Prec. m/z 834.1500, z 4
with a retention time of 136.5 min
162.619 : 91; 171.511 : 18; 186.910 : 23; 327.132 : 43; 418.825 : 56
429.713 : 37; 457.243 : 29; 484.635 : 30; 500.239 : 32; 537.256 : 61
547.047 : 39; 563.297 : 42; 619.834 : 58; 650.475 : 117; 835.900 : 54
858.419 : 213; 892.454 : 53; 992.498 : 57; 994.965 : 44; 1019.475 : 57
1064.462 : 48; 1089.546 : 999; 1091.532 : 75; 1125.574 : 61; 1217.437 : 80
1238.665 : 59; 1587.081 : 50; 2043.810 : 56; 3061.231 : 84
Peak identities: y5 537.26, y9 992.50, y10 +P 1089.55, b8 858.42, b8++ 429.71, b11 +PLG 1125.57, b11++ 563.30, b12 +I 1238.67, b12++ 619.83, b13+++ +M 457.24, b16++ +DAD 835.90, b17++ +L 892.45, internal-PND 327.13
Top hit: GHHVAQLDPLGIMDADLDSC(+57.02)VPNDIITSSDK
Conf.: 90%
Mods: carbamidomethylation on C20 | Formula: C140H225N39O51S2 | Theoretical neutral mass: 3332.5653 Da | Error: +1.7 ppm | Backbone bonds with an ion: 9 of 30 | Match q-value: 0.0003 | Protein match: 2-oxoglutarate dehydrogenase complex component E1 (LOC113107331, A0A6P6PWX8) | Precursor neutral mass: 3332.571 Da | Stretches of unproven order: G1-D8, P9-G11, D14-D16, D18-V21, N23-I26, T27-K31

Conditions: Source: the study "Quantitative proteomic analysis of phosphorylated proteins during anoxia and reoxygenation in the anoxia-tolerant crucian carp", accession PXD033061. The sample material stems from Carassius carassius. Experimental condition: material: brain; extract: phosphopeptides (TiO2 enrichment). The digest was prepared with trypsin. The data come from Q Exactive.